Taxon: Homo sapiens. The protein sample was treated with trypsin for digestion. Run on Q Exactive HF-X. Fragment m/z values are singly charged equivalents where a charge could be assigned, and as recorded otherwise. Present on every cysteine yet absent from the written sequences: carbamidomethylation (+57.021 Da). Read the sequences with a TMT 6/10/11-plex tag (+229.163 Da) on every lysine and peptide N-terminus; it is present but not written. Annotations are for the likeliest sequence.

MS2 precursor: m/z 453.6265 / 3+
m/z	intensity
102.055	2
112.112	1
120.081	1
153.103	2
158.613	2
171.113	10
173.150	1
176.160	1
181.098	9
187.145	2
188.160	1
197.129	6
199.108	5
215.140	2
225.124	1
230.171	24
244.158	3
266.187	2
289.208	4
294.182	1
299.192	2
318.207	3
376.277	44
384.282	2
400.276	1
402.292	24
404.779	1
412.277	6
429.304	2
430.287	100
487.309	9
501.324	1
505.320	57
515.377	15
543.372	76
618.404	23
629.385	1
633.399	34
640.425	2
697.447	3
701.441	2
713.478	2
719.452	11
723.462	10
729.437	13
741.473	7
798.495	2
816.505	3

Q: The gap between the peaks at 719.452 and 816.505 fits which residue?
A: Observed 97.053, residue mass 97.053, matched to proline (P).

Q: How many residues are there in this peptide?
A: It contains 8 residues.

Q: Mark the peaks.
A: 376.277 [y1 +K] | 505.320 [y2 +E] | 618.404 [y3 +L] | 719.452 [y4 +T] | 816.505 [y5 +P] | 430.287 [b2 +SL] | 543.372 [b3 +I] | 640.425 [b4 +P] | 741.473 [b5 +T] | 487.309 [y2-H2O] | 244.158 [y2-H2O 2+] | 701.441 [y4-H2O] | 798.495 [y5-H2O] | 412.277 [b2-H2O] | 723.462 [b5-H2O] | 289.208 [a1] | 402.292 [a2] | 515.377 [a3] | 713.478 [a5] | 171.113 [internal PT-CO] | 181.098 [internal PT-H2O] | 187.145 [internal TL-CO] | 197.129 [internal TL-H2O] | 199.108 [internal PT] | 215.140 [internal TL] | 102.055 [imm(E)] | 230.171 [intact tag]

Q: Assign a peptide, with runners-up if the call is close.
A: SLIPTLEK [good] / SLLPTLEK [speculative]
These differ only by I and L, which have the same mass.

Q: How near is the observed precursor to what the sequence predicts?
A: Expected m/z 453.6268; deviation -0.7 ppm.

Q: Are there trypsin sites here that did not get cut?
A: Count: 0.

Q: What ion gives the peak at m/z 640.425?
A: At m/z 640.425 the ion is b4, which denotes the first 4 residues (SLIP), charge 1+.